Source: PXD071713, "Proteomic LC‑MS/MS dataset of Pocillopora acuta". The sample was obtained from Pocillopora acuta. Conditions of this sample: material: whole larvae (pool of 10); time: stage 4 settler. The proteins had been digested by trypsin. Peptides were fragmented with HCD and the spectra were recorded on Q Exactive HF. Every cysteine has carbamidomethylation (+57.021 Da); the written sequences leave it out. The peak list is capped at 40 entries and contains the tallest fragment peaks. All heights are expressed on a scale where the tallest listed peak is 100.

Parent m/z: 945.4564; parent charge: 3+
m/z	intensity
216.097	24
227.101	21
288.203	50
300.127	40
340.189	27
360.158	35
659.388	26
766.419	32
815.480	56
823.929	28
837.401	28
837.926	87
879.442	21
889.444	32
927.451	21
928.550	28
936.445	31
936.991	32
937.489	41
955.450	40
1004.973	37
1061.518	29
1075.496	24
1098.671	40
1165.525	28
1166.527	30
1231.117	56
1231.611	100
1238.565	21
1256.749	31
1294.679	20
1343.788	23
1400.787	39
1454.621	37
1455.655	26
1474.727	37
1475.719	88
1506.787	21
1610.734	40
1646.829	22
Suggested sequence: ASSQPELLVAEVGVSEYGEKENDDLR [90%]
Modified residues: none
Chemical formula: C120H192N32O47
Mass error: -5.1 ppm
Cleavages seen: 10 of 25
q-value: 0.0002
Observed mass: 2833.347 Da
Explained peaks: [(1231.611, "y22++ iso1"), (1231.117, "y22++"), (288.203, "y2"), (1610.734, "y14"), (955.450, "y17++"), (1454.621, "y12"), (1004.973, "y18++"), (889.444, "y7"), (1061.518, "y19++"), (340.189, "int. PEL"), (1075.496, "y9"), (1238.565, "y10")]